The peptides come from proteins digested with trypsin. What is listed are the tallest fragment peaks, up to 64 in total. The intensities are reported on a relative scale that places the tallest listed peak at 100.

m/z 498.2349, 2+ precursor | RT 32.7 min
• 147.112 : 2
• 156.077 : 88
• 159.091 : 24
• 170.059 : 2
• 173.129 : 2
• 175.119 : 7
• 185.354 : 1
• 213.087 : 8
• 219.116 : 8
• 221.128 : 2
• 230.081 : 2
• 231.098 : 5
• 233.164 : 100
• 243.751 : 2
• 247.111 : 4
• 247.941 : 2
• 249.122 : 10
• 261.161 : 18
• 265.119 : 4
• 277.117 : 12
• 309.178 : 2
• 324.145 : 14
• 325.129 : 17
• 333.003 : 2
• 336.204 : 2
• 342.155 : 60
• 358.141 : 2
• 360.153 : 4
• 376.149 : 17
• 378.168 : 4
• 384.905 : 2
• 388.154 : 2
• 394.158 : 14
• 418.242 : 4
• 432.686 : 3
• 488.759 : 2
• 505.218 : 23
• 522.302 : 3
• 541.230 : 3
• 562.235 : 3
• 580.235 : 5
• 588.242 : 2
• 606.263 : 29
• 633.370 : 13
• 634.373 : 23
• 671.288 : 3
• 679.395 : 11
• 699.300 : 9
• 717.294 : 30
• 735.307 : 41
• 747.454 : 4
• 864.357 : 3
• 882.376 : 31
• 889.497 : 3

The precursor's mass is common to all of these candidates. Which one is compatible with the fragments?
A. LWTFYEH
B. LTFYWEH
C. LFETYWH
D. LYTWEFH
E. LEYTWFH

C; LFETYWH.

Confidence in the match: very strong, 99%
Annotated peaks: a2 (233.164), y1 (156.077), y2 (342.155), y5 (735.307), y6 (882.376), y5-H2O (717.294), y4 (606.263), immonium W (159.091), y3 (505.218), b2 (261.161), int. ETY-H2O (376.149), int. ETY (394.158), y2-H2O (324.145), int. FE (277.117), int. FE-CO (249.122), int. ET-H2O (213.087), int. ET (231.098), int. ETYW (580.235), int. FET-H2O (360.153), int. TY (265.119), int. FET (378.168), y6-H2O (864.357), int. FETY (541.230), y6-H2O^2 (432.686)